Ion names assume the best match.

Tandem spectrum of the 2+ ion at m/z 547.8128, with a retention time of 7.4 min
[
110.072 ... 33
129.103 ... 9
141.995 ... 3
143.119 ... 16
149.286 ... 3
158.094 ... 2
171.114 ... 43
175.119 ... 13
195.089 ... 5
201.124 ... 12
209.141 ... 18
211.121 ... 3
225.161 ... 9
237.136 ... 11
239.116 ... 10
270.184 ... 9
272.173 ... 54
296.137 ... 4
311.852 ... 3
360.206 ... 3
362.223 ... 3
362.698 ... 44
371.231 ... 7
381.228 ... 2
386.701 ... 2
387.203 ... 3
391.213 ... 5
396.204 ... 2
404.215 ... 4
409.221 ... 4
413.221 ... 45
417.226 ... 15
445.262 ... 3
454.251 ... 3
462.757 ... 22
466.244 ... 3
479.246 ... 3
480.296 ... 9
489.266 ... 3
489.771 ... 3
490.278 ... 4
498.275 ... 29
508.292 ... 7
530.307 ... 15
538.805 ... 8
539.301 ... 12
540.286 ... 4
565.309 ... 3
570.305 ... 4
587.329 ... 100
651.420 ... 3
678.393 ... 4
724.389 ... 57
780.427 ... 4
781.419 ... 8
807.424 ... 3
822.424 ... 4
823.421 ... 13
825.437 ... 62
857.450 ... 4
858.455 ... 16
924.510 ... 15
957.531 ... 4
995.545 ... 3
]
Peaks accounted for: 175.12 -> y1, 417.23 -> y4, 530.31 -> y5, 587.33 -> y6, 724.39 -> y7, 362.70 -> y7++, 825.44 -> y8, 413.22 -> y8++, 924.51 -> y9, 462.76 -> y9++, 995.55 -> y10, 498.28 -> y10++, 171.11 -> b2, 270.18 -> b3, 371.23 -> b4, 508.29 -> b5, 565.31 -> b6, 678.39 -> b7, 158.09 -> y1-NH3, 570.31 -> y6-NH3, 807.42 -> y8-H2O, 404.22 -> y8-H2O++, 489.27 -> y10-H2O++, 490.28 -> b5-H2O, 143.12 -> a2, 480.30 -> a5, 538.81 -> p-H2O++, 539.30 -> p-NH3++, 195.09 -> int. HG, 201.12 -> int. VT, 211.12 -> int. TH-CO, 239.12 -> int. TH, 296.14 -> int. THG, 409.22 -> int. AVTH, 110.07 -> immonium H, 489.77 -> y10-H2O++ iso1
Top hit: VAVTHGLGNAR
Confidence: 0.99
Chemical formula: C46H79N17O14; Mass error: +10.8 ppm; Bond coverage: 8 of 10; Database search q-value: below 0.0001; From protein: Ferredoxin hydrogenase (DEACI_0388, A0A8S0VY21); Species: Acididesulfobacillus acetoxydans; Residues the ladder does not order: G8-A10

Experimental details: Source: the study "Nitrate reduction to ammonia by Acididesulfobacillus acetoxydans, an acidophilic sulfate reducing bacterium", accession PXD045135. Sample organism: Acididesulfobacillus acetoxydans. Experimental condition: strain: DSM 29876; material: cells; medium: anoxic basal medium with glycerol and yeast extract; time: mid-exponential phase; treatment: nitrate as electron acceptor (20 mM nitrate). The digest was prepared with trypsin. Instrument: Orbitrap Exploris 480, HCD.